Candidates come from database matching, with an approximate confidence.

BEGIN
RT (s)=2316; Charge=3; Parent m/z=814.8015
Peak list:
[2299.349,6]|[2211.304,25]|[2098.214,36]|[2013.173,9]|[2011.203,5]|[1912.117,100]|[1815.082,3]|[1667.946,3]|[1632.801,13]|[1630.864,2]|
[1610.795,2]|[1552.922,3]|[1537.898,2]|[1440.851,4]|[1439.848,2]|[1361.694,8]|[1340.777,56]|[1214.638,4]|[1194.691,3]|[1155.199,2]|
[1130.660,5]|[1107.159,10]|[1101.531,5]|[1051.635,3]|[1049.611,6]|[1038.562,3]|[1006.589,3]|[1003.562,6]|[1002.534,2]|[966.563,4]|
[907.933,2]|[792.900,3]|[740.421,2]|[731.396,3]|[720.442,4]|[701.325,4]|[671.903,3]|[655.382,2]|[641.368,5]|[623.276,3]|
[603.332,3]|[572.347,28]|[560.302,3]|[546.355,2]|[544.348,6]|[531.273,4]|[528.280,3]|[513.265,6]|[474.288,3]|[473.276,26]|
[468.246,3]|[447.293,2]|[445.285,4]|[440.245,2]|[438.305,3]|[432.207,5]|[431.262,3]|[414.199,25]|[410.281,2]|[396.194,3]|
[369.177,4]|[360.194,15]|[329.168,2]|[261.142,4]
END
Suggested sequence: [Carbamidomethyl]-SSLSVPYVIVPLKTGLQEVEVK - moderate, 70%
Precursor neutral mass: 2441.383 Da
Identified fragments: 360.194 (int VPY), 414.199 (b4-H2O), 432.207 (b4), 438.305 (int VPLK), 473.276 (int PYVI), 474.288 (y4), 513.265 (b5-H2O), 531.273 (b5), 572.347 (int PYVIV), 603.332 (y5), 731.396 (y6), 1002.534 (y9), 1003.562 (b9), 1049.611 (y19^2), 1130.660 (y10), 1340.777 (y12), 1439.848 (y13), 1440.851 (b13), 1552.922 (y14), 1815.082 (y16), 1912.117 (y17), 2011.203 (y18), 2098.214 (y19), 2211.304 (y20)

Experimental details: Sample origin: Homo sapiens. Peptides were generated by digestion with trypsin. The mass spectrometer used for acquisition was maXis.